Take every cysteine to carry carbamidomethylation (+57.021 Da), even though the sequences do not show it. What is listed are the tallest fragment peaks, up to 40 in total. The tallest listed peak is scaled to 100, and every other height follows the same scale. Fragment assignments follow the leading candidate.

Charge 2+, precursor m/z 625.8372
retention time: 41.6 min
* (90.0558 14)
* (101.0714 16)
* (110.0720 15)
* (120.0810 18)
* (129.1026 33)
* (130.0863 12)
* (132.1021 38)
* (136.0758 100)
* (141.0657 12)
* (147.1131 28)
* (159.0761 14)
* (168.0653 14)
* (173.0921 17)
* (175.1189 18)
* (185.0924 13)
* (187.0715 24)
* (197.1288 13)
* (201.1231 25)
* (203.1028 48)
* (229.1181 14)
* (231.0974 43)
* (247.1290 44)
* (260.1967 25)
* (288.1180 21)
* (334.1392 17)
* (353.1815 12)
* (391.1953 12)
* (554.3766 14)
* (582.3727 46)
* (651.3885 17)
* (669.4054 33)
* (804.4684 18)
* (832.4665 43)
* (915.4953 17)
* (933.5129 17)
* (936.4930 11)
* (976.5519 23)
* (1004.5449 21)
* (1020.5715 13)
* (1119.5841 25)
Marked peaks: 132.10 is y_1+ +L; 247.13 is y_2+ +D; 582.37 is b_5+; 669.41 is b_6+ +S; 832.47 is b_7+ +Y; 933.51 is b_8+ +T; 1004.54 is b_9+ +A; 1119.58 is b_10+ +D; 229.12 is y_2-H2O+; 651.39 is b_6-H2O+; 554.38 is a_5+; 804.47 is a_7+; 976.55 is a_9+; 159.08 is internal-AD-CO; 173.09 is internal-TA; 187.07 is internal-AD; 201.12 is internal-LS; 288.12 is internal-TAD; 101.07 is Q immonium; 136.08 is Y immonium
Best hit: RIQALSYTADL
Confidence: 0.90
Other possibilities: none in contention
Modified residues: none; Molecular formula: C55H91N15O18; Calculated monoisotopic mass: 1249.6667 Da; Precursor mass error: -5.4 ppm; Share of listed intensity explained: 60%; Species: Myxococcus xanthus

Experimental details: organism=Myxococcus xanthus DK 1622. Conditions of this sample: strain: DK1622 derivative. Protein cleavage by trypsin. Source instrument: Q Exactive.